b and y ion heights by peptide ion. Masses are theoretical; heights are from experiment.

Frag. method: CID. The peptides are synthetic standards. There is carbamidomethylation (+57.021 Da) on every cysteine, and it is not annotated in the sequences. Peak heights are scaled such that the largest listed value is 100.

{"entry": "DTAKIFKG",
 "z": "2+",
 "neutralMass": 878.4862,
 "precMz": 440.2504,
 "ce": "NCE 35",
 "msms": [[204.134,15,"y2"],[217.082,24,"b2"],[288.119,4,"b3"],[296.694,6,"y5^2"],[332.213,22,"y6^2"],[338.687,2,"b6^2"],[351.203,21,"y3"],[382.737,100,"y7^2"],[402.734,7,"b7^2"],[416.214,9,"b4"],[464.287,31,"y4"],[529.298,17,"b5"],[592.382,28,"y5"],[663.419,50,"y6"],[676.366,44,"b6"]]}

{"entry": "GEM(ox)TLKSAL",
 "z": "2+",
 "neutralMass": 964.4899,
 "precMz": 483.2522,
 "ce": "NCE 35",
 "msms": [[187.071,11,"b2"],[203.139,8,"y2"],[290.171,13,"y3"],[316.703,1,"y6^2"],[334.107,18,"b3"],[382.186,12,"b7^2"],[390.220,88,"y7^2"],[417.705,29,"b8^2"],[418.266,64,"y4"],[435.154,8,"b4"],[454.742,12,"y8^2"],[531.350,26,"y5"],[548.238,42,"b5"],[632.398,53,"y6"],[676.333,8,"b6"],[763.365,16,"b7"],[779.433,26,"y7"],[834.403,100,"b8"]]}

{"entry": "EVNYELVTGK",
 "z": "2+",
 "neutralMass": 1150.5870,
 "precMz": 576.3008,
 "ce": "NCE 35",
 "msms": [[229.118,20,"b2"],[259.171,13,"y5^2"],[305.182,27,"y3"],[343.161,7,"b3"],[404.250,27,"y4"],[462.245,33,"y8^2"],[506.225,13,"b4"],[517.334,53,"y5"],[635.267,13,"b5"],[646.377,100,"y6"],[748.351,13,"b6"],[809.440,53,"y7"],[923.483,93,"y8"],[1005.489,7,"b9"]]}

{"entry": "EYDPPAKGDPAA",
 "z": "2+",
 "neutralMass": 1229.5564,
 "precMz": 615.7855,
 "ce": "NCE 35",
 "msms": [[258.145,20,"y3"],[293.113,5,"b2"],[315.166,2,"y7^2"],[363.693,3,"y8^2"],[373.172,3,"y4"],[401.193,6,"b7^2"],[408.140,16,"b3"],[412.219,86,"y9^2"],[430.193,5,"y5"],[469.733,30,"y10^2"],[487.217,14,"b9^2"],[505.193,3,"b4"],[535.743,5,"b10^2"],[551.264,6,"y11^2"],[558.288,16,"y6"],[571.262,45,"b11^2"],[602.246,4,"b5"],[629.325,9,"y7"],[673.283,4,"b6"],[726.378,25,"y8"],[801.378,7,"b7"],[823.431,100,"y9"],[858.399,4,"b8"],[938.458,26,"y10"],[973.426,14,"b9"],[1101.521,1,"y11"]]}